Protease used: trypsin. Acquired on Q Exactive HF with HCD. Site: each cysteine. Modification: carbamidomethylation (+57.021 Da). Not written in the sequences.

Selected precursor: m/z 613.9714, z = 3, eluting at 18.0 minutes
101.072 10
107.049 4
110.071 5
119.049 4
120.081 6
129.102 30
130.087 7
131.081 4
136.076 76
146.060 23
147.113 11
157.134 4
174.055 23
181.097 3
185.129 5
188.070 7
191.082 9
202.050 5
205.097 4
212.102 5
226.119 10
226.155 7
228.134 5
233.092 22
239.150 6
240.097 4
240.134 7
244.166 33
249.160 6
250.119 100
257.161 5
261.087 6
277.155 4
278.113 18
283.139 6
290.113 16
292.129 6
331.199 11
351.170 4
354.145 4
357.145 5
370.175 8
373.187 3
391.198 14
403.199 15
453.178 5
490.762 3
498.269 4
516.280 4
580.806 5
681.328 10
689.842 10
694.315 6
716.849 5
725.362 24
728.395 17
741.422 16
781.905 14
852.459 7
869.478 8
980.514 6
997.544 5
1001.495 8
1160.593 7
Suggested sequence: NYLAW[Dioxidation]YQQKPGQSPK
ID confidence: high
Mods: dioxidation on W5
Calculated mass: 1838.8951 Da
Precursor mass error: -1.5 ppm
Measured neutral mass: 1838.892 Da
Assigned peaks:
ion	m/z
a2	250.12
imm(Y)	136.08
y2	244.17
y1-H2O	129.10
y12^2	725.36
b2	278.11
int. AW[Dioxidation]	290.11
y7	741.42
int. LAW[Dioxidation]	403.20
y13^2	781.91
b3	391.20
y3	331.20
y1	147.11
y11^2	689.84
y11-NH3^2	681.33
imm(Q)	101.07
int. PGQS	370.18
y8	869.48
y2-H2O	226.16
y10	1160.59
y8-NH3	852.46
y1-NH3	130.09
int. YL-CO	249.16
b2-NH3	261.09
y9-NH3	980.51
int. YQ	292.13
int. PGQ	283.14
y10^2	580.81
y9	997.54
int. AW[Dioxidation]Y	453.18
y12-NH3^2	716.85
int. LA	185.13
int. QK	257.16
int. LA-CO	157.13
y5	516.28
int. YL	277.16
y5-H2O	498.27
b3-H2O	373.19
y9-NH3^2	490.76